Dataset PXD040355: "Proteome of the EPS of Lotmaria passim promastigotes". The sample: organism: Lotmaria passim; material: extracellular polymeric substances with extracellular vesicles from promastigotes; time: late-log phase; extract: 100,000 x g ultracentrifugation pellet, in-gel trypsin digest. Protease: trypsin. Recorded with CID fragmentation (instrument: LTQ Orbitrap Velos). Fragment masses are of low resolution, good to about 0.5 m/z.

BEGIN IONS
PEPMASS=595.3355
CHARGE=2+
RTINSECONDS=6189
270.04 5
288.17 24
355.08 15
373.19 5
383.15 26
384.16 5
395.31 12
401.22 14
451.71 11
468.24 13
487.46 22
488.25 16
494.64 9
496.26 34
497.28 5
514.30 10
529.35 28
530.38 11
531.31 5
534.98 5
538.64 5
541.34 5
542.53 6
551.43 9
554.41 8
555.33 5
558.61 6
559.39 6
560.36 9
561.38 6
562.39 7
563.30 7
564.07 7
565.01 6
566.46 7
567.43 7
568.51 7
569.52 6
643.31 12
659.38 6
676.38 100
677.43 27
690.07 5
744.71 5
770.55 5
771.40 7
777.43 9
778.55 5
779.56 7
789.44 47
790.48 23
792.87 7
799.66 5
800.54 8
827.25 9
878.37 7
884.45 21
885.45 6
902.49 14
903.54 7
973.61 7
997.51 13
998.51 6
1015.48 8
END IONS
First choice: ESALIM[+15.9949]QLLR (very high)
Precursor error: +2.4 ppm
Bonds covered: 6 of 9
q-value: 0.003
Peak identities: 270.04: b3-H2O, 288.17: b3 or y2, 373.19: a4, 383.15: b4-H2O, 384.16: b4-H2O M+1, 395.31: y6 2+, 401.22: b4 or y3, 451.71: y7 2+, 487.46: y8 2+, 496.26: b5-H2O, 497.28: b5-H2O M+1, 514.30: b5, 529.35: y4, 530.38: y4 M+1, 643.31: b6-H2O, 659.38: y5-NH3, 676.38: y5, 677.43: y5 M+1, 771.40: b7-H2O, 789.44: y6, 790.48: y6 M+1, 884.45: b8-H2O, 902.49: b8 or y7, 973.61: y8, 997.51: b9-H2O, 1015.48: b9